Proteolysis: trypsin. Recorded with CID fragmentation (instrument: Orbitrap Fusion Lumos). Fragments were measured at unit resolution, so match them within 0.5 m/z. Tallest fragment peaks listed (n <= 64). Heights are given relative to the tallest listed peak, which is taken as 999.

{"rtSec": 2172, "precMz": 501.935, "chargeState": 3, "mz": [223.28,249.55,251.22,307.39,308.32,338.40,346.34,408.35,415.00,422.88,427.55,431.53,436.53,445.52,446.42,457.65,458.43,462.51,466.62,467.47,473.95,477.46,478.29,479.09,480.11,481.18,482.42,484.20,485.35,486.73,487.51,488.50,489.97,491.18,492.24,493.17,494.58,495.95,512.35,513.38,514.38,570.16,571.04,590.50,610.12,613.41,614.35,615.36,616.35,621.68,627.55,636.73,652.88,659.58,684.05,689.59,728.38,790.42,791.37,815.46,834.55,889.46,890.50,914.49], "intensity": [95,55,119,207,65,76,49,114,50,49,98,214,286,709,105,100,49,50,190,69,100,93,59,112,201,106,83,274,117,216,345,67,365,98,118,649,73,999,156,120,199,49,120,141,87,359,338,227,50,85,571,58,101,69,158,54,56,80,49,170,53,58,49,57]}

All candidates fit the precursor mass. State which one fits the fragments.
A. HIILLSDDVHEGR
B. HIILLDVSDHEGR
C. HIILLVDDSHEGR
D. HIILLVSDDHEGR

Select D (HIILLVSDDHEGR). Matches (b and y ions) = 11 for A, 14 for B, 14 for C and 18 for D.

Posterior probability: 99%
Fragment matches:
a2 223.28
b2 251.22
y5^2 307.39
b3-H2O 346.34
y7^2 408.35
y8^2 457.65
b4 477.46
prec-H2O^3 495.95
y9^2 514.38
y10^2 571.04
b5 590.50
y5 613.41
y11^2 627.55
y12^2 684.05
b6 689.59
y6 728.38
y7 815.46
y8 914.49